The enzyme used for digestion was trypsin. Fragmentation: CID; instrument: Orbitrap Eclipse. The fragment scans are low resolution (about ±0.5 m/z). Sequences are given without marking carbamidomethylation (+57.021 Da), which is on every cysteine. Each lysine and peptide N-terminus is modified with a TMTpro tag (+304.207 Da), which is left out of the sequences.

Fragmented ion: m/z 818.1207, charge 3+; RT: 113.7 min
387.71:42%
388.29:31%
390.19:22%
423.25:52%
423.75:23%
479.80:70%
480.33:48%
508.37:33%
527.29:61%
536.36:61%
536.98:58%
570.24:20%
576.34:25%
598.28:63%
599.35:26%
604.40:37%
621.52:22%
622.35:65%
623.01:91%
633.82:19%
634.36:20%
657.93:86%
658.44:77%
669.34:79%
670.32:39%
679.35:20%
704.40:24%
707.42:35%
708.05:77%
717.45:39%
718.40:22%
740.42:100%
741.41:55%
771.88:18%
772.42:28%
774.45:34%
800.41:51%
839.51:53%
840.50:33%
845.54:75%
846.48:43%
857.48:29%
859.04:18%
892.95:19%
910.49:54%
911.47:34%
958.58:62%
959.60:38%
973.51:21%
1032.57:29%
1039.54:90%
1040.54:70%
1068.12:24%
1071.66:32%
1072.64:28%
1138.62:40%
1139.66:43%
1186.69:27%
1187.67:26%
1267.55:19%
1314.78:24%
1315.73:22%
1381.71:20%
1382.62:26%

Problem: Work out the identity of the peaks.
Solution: 390.19 [y4] | 527.29 [y5] | 536.98 [y17³⁺] | 570.24 [y12²⁺] | 576.34 [a3] | 598.28 [y6] | 599.35 [y6 iso1] | 604.40 [b3] | 633.82 [y14²⁺] | 657.93 [b11²⁺] | 669.34 [y7] | 670.32 [y7 iso1] | 707.42 [b12²⁺] | 717.45 [b4] | 718.40 [b4 iso1] | 740.42 [y8] | 741.41 [y8 iso1] | 772.42 [b13²⁺] | 774.45 [b5] | 839.51 [y9] | 840.50 [y9 iso1] | 845.54 [b6] | 846.48 [b6 iso1] | 857.48 [b15²⁺] | 892.95 [b16²⁺] | 910.49 [y10] | 911.47 [y10 iso1] | 958.58 [b7] | 959.60 [b7 iso1] | 1032.57 [b19²⁺] | 1039.54 [y11] | 1040.54 [y11 iso1] | 1071.66 [b8] | 1138.62 [y12] | 1139.66 [b22²⁺] | 1186.69 [b9] | 1314.78 [b11] | 1315.73 [b11 iso1] | 1381.71 [y15]

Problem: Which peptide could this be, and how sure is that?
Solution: DALIGALIDGAVEAVAAAHASGR
ID confidence: firm

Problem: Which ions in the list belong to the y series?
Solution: y4, y5, y6, y7, y8, y9, y10, y11, y12, y14, y15 and y17.

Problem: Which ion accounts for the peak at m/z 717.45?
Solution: m/z 717.45 is identified as b4, representing the first 4 residues (DALI), charge 1+.